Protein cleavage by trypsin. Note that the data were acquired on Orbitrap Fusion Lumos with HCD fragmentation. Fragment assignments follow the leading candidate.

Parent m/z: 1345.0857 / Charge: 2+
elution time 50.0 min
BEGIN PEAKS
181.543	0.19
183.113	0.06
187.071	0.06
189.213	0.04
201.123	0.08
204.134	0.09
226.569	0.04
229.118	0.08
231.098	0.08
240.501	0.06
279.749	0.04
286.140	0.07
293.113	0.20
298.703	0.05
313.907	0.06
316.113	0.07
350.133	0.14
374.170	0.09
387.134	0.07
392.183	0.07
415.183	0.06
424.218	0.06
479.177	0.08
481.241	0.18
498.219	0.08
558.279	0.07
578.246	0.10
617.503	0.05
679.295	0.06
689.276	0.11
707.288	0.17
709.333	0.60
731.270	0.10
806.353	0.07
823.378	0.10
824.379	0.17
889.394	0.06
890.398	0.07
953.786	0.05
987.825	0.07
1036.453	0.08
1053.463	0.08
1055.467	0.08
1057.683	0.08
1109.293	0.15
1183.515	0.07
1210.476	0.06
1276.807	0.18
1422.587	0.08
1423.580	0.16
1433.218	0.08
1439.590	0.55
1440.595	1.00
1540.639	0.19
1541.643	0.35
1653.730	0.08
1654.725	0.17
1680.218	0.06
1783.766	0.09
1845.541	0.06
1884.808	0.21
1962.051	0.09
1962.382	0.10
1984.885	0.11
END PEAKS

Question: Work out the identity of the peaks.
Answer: 204.13 = y(2) +GK | 424.22 = y(4) +GY | 481.24 = y(5) +G | 709.33 = y(7) +PM | 823.38 = y(8) +N | 1053.46 = y(10) +TE | 1439.59 = y(13) +PC[Carbamidomethyl]E | 1540.64 = y(14) +T | 1653.73 = y(15) +L | 229.12 = b(2) +EV | 392.18 = b(3) +Y | 578.25 = b(5) +EG | 707.29 = b(6) +E | 806.35 = b(7) +V | 1036.45 = b(9) +TE | 374.17 = b(3)-H2O | 689.28 = b(6)-H2O | 889.39 = b(8)-H2O | 201.12 = a(2) | 679.30 = a(6) | 286.14 = int GEV | 316.11 = int EGE | 350.13 = int YEG | 387.13 = int PC[Carbamidomethyl]E | 415.18 = int EGEV | 479.18 = int YEGE | 731.27 = int PC[Carbamidomethyl]ETEN | 890.40 = b(8)-H2O isotope

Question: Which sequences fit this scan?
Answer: EVYEGEVTELTPC[Carbamidomethyl]ETENPMGGYGK
ID confidence: 99%

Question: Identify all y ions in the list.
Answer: y2, y4, y5, y7, y8, y10, y13, y14 and y15.